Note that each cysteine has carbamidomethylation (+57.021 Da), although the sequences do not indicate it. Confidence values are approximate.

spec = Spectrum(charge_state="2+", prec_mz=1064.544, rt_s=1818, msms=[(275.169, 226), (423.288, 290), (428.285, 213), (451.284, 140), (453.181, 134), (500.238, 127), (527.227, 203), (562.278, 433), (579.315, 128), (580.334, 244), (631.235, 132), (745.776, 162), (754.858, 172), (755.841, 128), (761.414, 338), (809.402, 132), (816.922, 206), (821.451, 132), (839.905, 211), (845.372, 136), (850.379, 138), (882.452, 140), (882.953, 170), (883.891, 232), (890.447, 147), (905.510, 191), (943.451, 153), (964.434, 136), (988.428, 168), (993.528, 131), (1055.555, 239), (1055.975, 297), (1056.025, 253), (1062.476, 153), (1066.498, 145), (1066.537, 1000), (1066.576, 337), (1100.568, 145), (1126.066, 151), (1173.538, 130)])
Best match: [-17.0265]-QLLLESQSQLDEAKSEAQK (probable, 90%)
Chemical formula: C90H150N24O35; Matched intensity: 28%; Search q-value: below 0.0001; Protein's organism: Mus musculus; Observed mass: 2127.073 Da; Stretches of unproven order: Q1-L4, S6-S8, Q9-D11, A13-K14, S15-A17, Q18-K19
Peak assignments: 275.169 (y2 +QK), 562.278 (y5 +SEA), 761.414 (y7 +AK), 890.447 (y8 +E), 451.284 (b4), 580.334 (b5 +E), 882.452 (b8 +SQS), 1100.568 (y10-H2O), 1055.555 (parent-H2O^2), 1056.025 (parent-NH3^2)

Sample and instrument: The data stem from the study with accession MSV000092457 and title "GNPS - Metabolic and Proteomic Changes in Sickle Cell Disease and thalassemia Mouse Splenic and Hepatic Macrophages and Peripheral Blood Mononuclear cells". In terms of species, the sample is from Mus musculus. The study asks how macrophage metabolism and proteome are reprogrammed in two mouse models of beta-globin disorders: Berkeley sickle cell mice (Berk-ss) and beta-thalassemia mice (Hbbth3/+). Both are compared with background C57BL6/J mice. Spleen macrophages, liver macrophages and peripheral blood mononuclear cells were profiled by metabolomics and proteomics. Protein cleavage by trypsin. Instrument | timsTOF Pro 2.